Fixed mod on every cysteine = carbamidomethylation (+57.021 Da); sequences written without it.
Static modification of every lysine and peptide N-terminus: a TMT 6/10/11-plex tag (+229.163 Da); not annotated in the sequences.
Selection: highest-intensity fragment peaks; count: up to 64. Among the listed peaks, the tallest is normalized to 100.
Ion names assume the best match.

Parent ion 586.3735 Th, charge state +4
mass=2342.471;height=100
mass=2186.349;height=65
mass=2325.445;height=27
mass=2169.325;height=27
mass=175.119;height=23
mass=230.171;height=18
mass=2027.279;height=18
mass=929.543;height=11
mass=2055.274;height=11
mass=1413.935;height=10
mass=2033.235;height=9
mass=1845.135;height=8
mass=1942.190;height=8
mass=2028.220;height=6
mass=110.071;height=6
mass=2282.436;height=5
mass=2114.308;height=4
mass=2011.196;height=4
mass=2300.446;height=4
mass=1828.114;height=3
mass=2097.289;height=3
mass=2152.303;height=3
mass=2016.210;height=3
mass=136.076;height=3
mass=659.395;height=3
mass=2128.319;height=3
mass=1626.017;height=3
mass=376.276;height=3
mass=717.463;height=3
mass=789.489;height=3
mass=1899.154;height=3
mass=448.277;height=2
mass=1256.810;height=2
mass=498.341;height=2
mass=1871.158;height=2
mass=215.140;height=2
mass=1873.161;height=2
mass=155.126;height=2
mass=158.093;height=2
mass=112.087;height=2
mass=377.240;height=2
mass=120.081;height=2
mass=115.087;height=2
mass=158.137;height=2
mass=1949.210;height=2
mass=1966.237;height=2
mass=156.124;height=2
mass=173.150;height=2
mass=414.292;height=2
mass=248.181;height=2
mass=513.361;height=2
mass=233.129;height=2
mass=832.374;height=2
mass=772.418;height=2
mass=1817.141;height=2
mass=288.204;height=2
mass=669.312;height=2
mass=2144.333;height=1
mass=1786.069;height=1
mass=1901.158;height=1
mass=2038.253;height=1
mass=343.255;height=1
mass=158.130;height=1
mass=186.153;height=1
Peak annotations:
| m/z | ion |
|---|---|
| 2342.47 | precursor |
| 175.12 | y1 |
| 230.17 | cleaved tag |
| 2027.28 | a12 |
| 929.54 | b6 |
| 2055.27 | b12 |
| 1413.94 | y8 |
| 1845.14 | b10 |
| 1942.19 | b11 |
| 1828.11 | b10-NH3 |
| 1626.02 | y10 |
| 717.46 | b4 |
| 448.28 | b2 |
| 498.34 | y4 |
| 158.09 | y1-NH3 |
| 112.09 | imm(R-NH3) |
| 377.24 | b1 |
| 120.08 | imm(F) |
| 1949.21 | y13-NH3 |
| 1966.24 | y13 |
| 1817.14 | a10 |
| 288.20 | y2 |
| 2038.25 | b12-NH3 |
Peptide: FAIRPDKKSNPIIR [99%]
Molecular formula: C99[13C]12H187N26[15N]3O25
Monoisotopic mass: 2341.4567 Da
Precursor mass error: +3.5 ppm
Explained intensity: 52%
Bond coverage: 8 of 13
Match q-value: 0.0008
Protein match: NADH-cytochrome b5 reductase 3 (CYB5R3, P00387)
Species: Homo sapiens
Measured neutral mass: 2341.465 Da
Residues whose order the peaks leave open: I3-R4, P5-D6, K7-N10

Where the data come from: The sample is from Homo sapiens. Recorded for this sample: strain: iPSC line with NKX2-1 GFP and SFTPC tdTomato reporters; material: iPSC-derived alveolar epithelial type 2 cells; genotype: doxycycline-inducible KRAS G12D in AAVS1; extract: whole proteome; tmt mix: doxycycline vs vehicle. The proteins had been digested by trypsin. Run on Q Exactive HF-X. These are deconvoluted peaks, so an ion of higher charge, the precursor included, can appear at its 1+ m/z.